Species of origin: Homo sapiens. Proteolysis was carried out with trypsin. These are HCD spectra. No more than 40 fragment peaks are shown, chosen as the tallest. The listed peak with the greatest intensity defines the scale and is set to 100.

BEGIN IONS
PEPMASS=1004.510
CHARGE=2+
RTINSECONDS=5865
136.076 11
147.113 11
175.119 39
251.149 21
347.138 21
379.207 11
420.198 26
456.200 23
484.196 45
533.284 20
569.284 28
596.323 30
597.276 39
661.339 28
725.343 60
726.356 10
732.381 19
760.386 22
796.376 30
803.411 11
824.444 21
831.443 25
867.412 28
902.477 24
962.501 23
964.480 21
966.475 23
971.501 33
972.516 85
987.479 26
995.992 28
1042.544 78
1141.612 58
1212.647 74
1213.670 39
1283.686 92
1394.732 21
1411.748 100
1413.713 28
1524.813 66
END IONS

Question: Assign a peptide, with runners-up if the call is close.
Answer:
- M[Oxidation]AQHLQAAVAFVEQGHVR	99%

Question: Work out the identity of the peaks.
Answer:
ion	m/z
y1	175.119
int(HL)	251.149
b3	347.138
int(QHL)	379.207
b4-CH4SO	420.198
a4	456.200
b4	484.196
b5-CH4SO	533.284
a5	569.284
y5	596.323
b5	597.276
b6-CH4SO	661.339
b6	725.343
b7-CH4SO	732.381
b7	796.376
b8-CH4SO	803.411
y7	824.444
y15^2	831.443
b8	867.412
b9-CH4SO	902.477
b9	966.475
y8	971.501
precursor-CH4SO^2	972.516
precursor-NH3^2	995.992
y9	1042.544
y10	1141.612
y11	1212.647
y12	1283.686
y13-NH3	1394.732
y13	1411.748
y14	1524.813

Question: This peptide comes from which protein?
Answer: U3 small nucleolar ribonucleoprotein protein IMP3 (IMP3, Q9NV31), residues 120 to 137.

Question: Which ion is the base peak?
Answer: The peak at m/z 1411.748 comes from y13, that is, the last 13 residues (QAAVAFVEQGHVR), charge 1+.

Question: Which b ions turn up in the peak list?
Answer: b3, b4, b5, b6, b7, b8 and b9.